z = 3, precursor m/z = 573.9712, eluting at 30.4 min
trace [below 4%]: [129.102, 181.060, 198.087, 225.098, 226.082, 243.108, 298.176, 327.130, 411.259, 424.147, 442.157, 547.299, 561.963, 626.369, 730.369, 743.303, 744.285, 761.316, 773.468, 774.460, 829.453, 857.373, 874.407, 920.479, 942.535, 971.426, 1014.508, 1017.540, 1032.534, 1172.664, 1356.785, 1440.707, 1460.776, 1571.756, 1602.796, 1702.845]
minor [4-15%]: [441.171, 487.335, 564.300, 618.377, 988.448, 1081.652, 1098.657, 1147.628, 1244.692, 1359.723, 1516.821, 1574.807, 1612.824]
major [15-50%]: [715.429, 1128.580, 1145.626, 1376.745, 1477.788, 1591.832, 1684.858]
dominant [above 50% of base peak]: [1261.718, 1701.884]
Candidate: QNTDYRLNPMLRKA (confident, 99%)
Modified residues: none
Chemical formula: C73H122N24O22S
Calculated monoisotopic mass: 1718.8886 Da
Intensity explained: 49%
Cleavages seen: 8 of 13
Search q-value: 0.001
Source protein: Golgi apparatus protein 1 (GLG1, Q92896)
Location: 928-941
Taxon: Homo sapiens
Observed mass: 1718.892 Da
Stretches of unproven order: R6-N8, L11-A14
Peak annotations:
225.098	b2-18
226.082	b2-17
243.108	b2
327.130	b3-17
441.171	b4-18
442.157	b4-17
487.335	y4
547.299	int(YRLN)
618.377	y5
715.429	y6
761.316	b6-17
874.407	b7-17
988.448	b8-17
1098.657	y9
1244.692	y10-17
1261.718	y10
1359.723	y11-17
1376.745	y11
1460.776	y12-17
1477.788	y12
1574.807	y13-17
1591.832	y13
1612.824	b13-18

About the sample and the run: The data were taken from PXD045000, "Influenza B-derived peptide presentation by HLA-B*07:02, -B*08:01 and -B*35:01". The sample was sourced from Homo sapiens. Sample details: strain: C1R.B*07:02; material: B-lymphoblastoid cells; genotype: transfected with HLA-B*07:02; treatment: uninfected; extract: HLA class I peptides immunopurified with W6/32 antibody; fraction: pool 5. No digest: the peptides were measured without adding a protease. Run on Q Exactive.